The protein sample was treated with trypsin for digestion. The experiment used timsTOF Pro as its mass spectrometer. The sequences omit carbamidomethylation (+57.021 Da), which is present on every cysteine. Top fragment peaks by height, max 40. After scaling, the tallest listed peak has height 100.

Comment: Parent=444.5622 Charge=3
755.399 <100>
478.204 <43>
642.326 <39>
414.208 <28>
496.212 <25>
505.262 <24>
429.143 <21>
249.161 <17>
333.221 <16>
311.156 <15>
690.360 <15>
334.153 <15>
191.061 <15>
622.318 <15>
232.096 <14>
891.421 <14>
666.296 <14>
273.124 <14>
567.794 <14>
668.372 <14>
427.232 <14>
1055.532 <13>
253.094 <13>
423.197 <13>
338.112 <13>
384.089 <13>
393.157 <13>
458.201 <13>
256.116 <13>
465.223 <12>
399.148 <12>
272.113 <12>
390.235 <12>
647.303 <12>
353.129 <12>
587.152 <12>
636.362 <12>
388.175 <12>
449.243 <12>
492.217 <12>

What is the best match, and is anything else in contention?
YINWIHDGSVK
Match probability: 99%

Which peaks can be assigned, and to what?
755.399,y7
642.326,y6
414.208,b6^2+
505.262,y5
249.161,a2
690.360,b5
1055.532,y9
423.197,int(IHDG)
390.235,y4

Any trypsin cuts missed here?
No missed sites.

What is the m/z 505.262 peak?
The peak at m/z 505.262 belongs to y5, i.e. the last 5 residues (DGSVK), charge 1+.

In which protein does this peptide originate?
coagulation factor Xa (f10, A0A8C9ZBL3, Sander lucioperca), residues 463 to 473.